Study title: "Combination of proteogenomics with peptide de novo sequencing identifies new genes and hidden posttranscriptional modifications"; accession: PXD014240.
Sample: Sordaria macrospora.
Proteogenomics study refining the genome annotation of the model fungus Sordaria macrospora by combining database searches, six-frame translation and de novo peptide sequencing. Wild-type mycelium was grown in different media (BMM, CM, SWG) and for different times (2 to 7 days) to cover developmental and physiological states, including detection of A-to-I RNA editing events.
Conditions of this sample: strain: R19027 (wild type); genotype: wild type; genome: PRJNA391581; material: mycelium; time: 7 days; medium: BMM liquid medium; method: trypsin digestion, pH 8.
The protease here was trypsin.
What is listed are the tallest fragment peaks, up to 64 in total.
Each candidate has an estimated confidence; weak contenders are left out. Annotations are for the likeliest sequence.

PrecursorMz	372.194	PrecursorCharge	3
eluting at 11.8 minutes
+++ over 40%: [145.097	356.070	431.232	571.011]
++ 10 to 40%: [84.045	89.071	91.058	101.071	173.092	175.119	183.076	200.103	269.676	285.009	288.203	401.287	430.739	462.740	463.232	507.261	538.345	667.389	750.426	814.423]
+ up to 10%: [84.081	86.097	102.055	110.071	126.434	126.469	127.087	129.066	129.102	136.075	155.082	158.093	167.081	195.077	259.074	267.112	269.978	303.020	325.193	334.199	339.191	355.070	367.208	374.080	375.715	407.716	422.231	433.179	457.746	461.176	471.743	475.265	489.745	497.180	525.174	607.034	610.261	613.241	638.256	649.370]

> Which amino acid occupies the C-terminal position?
Arginine, symbol R.

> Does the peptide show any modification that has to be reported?
Yes, the peptide is modified: oxidation on M4.

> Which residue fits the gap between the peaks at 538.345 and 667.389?
Gap 129.044: glutamate (E), residue mass 129.043.

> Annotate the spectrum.
immonium E-H2O (84.045); immonium L/I (86.097); immonium Q (101.071); immonium E (102.055); immonium H (110.071); a2 (145.097); b2-H2O (155.082); y1-NH3 (158.093); b2 (173.092); y1 (175.119); int. AQ (200.103); y4++ (269.676); y2 (288.203); y5-H2O++ (325.193); y5++ (334.199); y6-CH4SO++ (375.715); y3 (401.287); y6++ (407.716); y7-H2O++ (462.740); y7-NH3++ (463.232); y7++ (471.743); y8-CH4SO++ (475.265); y8++ (507.261); y4 (538.345); y5 (667.389); y6-CH4SO (750.426); y6 (814.423)

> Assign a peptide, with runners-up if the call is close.
TAQM[Oxidation]EHILR (confidence 99%)

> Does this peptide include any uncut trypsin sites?
No site was missed.

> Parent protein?
Biotin carboxylase (SMACR_09567, A0A8S8ZG96), residues 1035 to 1043.

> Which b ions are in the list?
b2.